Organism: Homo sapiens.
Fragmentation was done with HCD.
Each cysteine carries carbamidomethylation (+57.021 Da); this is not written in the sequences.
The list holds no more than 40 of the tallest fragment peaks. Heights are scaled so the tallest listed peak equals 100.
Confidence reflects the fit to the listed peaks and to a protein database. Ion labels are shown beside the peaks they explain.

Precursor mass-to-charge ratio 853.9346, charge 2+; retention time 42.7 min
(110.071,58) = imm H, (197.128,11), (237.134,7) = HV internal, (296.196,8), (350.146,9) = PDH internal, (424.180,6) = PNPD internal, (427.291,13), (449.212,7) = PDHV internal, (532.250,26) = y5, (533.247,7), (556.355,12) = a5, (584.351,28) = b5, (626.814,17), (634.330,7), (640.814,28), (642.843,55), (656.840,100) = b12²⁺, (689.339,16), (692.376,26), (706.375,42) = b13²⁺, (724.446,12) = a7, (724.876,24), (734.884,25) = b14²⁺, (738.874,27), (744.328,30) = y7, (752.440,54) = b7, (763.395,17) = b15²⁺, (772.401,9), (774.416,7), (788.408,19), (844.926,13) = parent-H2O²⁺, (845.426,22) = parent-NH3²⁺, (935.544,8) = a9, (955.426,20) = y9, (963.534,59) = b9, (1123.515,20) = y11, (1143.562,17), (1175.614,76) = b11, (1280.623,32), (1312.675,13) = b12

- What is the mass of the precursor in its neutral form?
  The value is 1705.855 Da, the product of (m/z − 1.00728) and 2.

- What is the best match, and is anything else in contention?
  SRINLPAPNPDHVGGY - 99%

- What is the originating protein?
  Electrogenic aspartate/glutamate antiporter SLC25A13, mitochondrial (SLC25A13, Q9UJS0), residues 625 to 640.

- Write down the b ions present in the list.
  b5, b7, b9, b11, b12, b13, b14 and b15.

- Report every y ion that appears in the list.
  y5, y7, y9 and y11.